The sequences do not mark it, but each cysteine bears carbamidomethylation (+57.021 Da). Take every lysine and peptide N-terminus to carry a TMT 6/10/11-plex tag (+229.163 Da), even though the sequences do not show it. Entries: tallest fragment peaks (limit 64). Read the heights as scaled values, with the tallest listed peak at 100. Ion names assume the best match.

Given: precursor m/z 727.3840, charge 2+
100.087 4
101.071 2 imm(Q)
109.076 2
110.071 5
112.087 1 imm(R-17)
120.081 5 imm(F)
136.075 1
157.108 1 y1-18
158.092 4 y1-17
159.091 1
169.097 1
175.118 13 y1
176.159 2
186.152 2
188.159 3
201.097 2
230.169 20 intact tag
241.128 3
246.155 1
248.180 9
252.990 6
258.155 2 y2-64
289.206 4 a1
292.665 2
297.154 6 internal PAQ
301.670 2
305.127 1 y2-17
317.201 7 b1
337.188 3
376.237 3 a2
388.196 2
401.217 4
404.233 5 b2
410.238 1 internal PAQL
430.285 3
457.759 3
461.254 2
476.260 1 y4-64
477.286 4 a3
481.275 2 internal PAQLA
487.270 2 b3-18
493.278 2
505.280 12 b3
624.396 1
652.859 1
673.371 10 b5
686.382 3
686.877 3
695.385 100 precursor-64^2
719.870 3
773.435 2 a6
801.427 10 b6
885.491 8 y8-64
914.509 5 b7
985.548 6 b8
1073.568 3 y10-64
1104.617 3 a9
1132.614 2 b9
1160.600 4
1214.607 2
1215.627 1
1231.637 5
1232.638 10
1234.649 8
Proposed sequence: SSTPAQLAFM[+15.9949]R
Match probability: 99%
Molecular formula: C60[13C]4H105N16[15N]O19S
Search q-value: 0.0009
Protein's organism: Mus musculus
Measured neutral mass: 1452.753 Da
Residues whose order the peaks leave open: P4-A5

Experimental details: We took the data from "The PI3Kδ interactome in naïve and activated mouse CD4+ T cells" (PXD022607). The sample under study is from Mus musculus. Conditions of this sample: material: CD4+ T cell blasts; extract: streptavidin affinity purification; mixed: p110δ-AviTag vs control pull-down, unstimulated vs TCR-stimulated. Peptides were produced with trypsin as the protease. Setup: Q Exactive Plus, HCD.